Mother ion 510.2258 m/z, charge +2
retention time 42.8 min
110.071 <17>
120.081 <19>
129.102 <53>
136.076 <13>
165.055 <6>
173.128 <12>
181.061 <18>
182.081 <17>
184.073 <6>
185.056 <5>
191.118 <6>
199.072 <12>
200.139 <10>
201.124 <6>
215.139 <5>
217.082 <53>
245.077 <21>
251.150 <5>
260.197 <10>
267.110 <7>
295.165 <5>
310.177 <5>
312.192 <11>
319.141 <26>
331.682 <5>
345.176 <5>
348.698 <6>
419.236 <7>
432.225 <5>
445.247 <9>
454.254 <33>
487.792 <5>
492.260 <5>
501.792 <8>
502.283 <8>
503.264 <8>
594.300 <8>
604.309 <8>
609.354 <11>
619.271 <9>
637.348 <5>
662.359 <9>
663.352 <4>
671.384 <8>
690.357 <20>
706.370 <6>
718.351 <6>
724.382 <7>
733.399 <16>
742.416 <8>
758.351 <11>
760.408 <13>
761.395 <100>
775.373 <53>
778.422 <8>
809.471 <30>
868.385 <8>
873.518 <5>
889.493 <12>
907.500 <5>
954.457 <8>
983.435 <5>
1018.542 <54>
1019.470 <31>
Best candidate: DEGNTALHY
Assignment confidence: 99%
Modifications: none; Formula: C43H62N12O17; Error: +1.4 ppm; Matched intensity: 26%; Cleavages seen: 7 of 8; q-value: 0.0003; Protein: E3 ubiquitin-protein ligase MIB2 (MIB2, Q96AX9); Organism: Homo sapiens; Measured neutral mass: 1018.437 Da
Peak assignments: 110.071 = H immonium | 136.076 = Y immonium | 182.081 = y1 | 217.082 = a2 | 245.077 = b2 | 319.141 = y2 | 432.225 = y3 | 503.264 = y4 | 604.309 = y5 | 718.351 = y6 | 758.351 = y7-NH3 | 775.373 = y7
Looks chimeric with: FAERSVAKL/2 at m/z 510.80, with 260.197 = y2 | 690.357 = b6 | 761.395 = b7 | 873.518 = y8 | 889.493 = b8

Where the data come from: Taxon: Homo sapiens. Recorded for this sample: material: primary tumor tissue (large intestine); clinical group: colorectal adenocarcinoma; extract: HLA class I peptides (W6/32 immunoprecipitation). No protease digestion was performed before the peptides were measured. Instrument = Orbitrap Ascend.